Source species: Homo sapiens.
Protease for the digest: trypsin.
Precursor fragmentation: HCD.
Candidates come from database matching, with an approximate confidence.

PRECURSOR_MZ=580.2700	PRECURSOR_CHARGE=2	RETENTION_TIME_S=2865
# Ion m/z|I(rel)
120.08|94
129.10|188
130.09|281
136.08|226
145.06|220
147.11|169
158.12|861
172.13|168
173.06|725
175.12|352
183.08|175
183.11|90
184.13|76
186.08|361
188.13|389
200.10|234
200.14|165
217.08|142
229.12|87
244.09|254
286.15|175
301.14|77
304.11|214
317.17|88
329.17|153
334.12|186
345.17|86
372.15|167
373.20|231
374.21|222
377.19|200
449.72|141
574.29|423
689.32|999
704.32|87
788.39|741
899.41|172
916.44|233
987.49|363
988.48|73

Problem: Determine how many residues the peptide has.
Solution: 10 residues.

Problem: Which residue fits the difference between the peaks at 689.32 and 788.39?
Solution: The distance between the peaks is 99.07, which fits the residue mass of valine (V), 99.07.

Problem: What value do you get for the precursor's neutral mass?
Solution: Neutral mass: 1158.525 Da; formula: (m/z − 1.00728) × 2.

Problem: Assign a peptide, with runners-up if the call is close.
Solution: {"(carb)-EAQVDAEAQR": "99%"}

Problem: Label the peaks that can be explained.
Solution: {"175.12": "y1", "374.21": "y3", "574.29": "y5", "689.32": "y6", "345.17": "y6(2+)", "788.39": "y7", "916.44": "y8", "987.49": "y9", "173.06": "b1", "244.09": "b2", "372.15": "b3", "286.15": "y2-NH3", "899.41": "y8-NH3", "449.72": "y8-H2O(2+)", "145.06": "a1", "200.10": "int AQ"}